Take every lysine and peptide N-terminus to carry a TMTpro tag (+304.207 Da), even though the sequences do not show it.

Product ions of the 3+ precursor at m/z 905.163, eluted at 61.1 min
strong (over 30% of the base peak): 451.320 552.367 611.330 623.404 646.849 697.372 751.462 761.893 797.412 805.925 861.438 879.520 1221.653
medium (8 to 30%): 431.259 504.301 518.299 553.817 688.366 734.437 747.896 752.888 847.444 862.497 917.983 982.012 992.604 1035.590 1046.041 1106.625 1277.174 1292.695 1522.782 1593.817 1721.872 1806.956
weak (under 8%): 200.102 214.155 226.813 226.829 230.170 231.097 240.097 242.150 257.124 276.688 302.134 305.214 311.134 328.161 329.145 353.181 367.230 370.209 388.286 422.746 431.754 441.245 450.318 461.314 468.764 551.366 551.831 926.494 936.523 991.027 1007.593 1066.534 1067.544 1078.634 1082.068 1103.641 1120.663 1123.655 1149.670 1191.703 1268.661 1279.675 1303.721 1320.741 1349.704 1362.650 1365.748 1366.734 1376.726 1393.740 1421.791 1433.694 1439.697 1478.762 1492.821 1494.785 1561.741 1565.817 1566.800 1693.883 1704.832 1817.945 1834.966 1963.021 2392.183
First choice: RYTPNVADATEAQIQQATK
Probability correct: 99%
Other possibilities: none close
Modifications: only the fixed ones
Elemental formula: C105[13C]14H195N29[15N]4O38
Calculated mass: 2712.4692 Da
Share of listed intensity explained: 86%
Cleavages seen: 15 of 18
Observed mass: 2712.467 Da
Residues the ladder does not order: Y2-N5
Ion assignments: b13(2+) = 861.438 | b8(2+) = 611.330 | y3 = 623.404 | y2 = 552.367 | b12(2+) = 797.412 | b11(2+) = 761.893 | y1 = 451.320 | y5 = 879.520 | y4 = 751.462 | b8 = 1221.653 | b10(2+) = 697.372 | b9(2+) = 646.849 | b11-H2O(2+) = 752.888 | y6 = 992.604 | y5-NH3 = 862.497 | y4-NH3 = 734.437 | b14(2+) = 917.983 | b15(2+) = 982.012 | b11 = 1522.782 | b7(2+) = 553.817 | b12 = 1593.817 | y5-H2O(2+) = 431.259 | b10-H2O(2+) = 688.366 | b13 = 1721.872 | b6(2+) = 518.299 | b9 = 1292.695 | b16(2+) = 1046.041 | b6 = 1035.590 | b7 = 1106.625 | a14 = 1806.956 | y7 = 1120.663 | a12 = 1565.817 | a13 = 1693.883 | a11 = 1494.785 | int. AQ = 200.102 | b5 = 936.523 | b10 = 1393.740 | a6 = 1007.593 | y8 = 1191.703 | y4-H2O(2+) = 367.230 | int. EAQ-H2O = 311.134 | b5(2+) = 468.764 | tag ion = 305.214 | int. QI = 242.150 | int. QQ = 257.124 | y7-NH3 = 1103.641 | int. QIQ = 370.209 | b14 = 1834.966 | y5-NH3(2+) = 431.754 | a7 = 1078.634 | int. EAQ = 329.145 | int. TE = 231.097 | a10 = 1365.748 | b1 = 461.314 | y7-H2O(2+) = 551.831 | y2(2+) = 276.688 | int. QI-CO = 214.155 | int. QQA = 328.161 | int. AQIQ = 441.245 | int. ATE = 302.134 | b15 = 1963.021 | y9 = 1320.741 | y11 = 1492.821 | y10 = 1421.791 | y9-NH3 = 1303.721 | b14-NH3 = 1817.945

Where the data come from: Protease for the digest: trypsin. The instrument was Orbitrap Fusion Lumos.